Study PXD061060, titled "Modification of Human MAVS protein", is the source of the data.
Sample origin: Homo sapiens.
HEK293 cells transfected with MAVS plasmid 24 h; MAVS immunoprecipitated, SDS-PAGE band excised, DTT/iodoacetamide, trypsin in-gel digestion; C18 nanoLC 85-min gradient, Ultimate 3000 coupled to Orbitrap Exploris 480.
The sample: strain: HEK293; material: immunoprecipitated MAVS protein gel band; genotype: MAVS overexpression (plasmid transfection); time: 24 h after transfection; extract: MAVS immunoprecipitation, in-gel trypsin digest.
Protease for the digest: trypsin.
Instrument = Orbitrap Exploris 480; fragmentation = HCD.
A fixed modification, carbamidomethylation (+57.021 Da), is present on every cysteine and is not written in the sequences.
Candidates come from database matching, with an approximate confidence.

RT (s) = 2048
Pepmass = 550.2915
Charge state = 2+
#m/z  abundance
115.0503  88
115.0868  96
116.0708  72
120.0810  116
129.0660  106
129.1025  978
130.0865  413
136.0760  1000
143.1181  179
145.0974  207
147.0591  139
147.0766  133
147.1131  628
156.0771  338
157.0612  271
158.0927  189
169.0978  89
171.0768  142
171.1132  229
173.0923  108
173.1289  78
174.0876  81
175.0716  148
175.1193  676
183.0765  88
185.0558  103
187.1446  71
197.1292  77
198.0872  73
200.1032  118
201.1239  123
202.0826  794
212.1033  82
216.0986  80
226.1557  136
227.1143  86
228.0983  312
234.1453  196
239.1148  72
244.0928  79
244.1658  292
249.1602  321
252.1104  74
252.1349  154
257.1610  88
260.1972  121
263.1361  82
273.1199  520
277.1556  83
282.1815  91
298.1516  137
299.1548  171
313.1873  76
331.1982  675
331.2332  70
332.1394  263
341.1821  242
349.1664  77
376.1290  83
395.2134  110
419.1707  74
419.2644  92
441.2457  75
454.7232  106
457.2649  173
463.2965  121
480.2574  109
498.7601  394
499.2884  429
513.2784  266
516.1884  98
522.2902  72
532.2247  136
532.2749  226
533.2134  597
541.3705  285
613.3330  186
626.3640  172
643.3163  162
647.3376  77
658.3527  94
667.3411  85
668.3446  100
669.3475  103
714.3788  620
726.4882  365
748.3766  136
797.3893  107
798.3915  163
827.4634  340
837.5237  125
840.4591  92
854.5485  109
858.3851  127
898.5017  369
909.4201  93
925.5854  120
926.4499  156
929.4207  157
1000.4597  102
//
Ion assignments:
ion	m/z
y1 +K	147.1131
y2 +S	234.1453
y3 +P	331.1982
y5 +PA	499.2884
y6 +N	613.3330
y7 +T	714.3788
y8 +L	827.4634
y9 +A	898.5017
b2 +SN	202.0826
b3 +A	273.1199
y1-H2O	129.1025
y1-NH3	130.0865
y3-H2O	313.1873
y9-NH3^2	441.2457
b2-NH3	185.0558
a2	174.0876
Interpretation: SNALTNPAPSK
Match confidence: 99%
Mods: none
Formula: C46H78N14O17
Precursor error: +1.4 ppm
Bonds covered: 8 of 10
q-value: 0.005
Protein: Mitochondrial antiviral-signaling protein (MAVS, Q7Z434)
Position in protein: 338-348
Protein's organism: Homo sapiens
Measured neutral mass: 1098.568 Da
Cleavage: one end was not made by the enzyme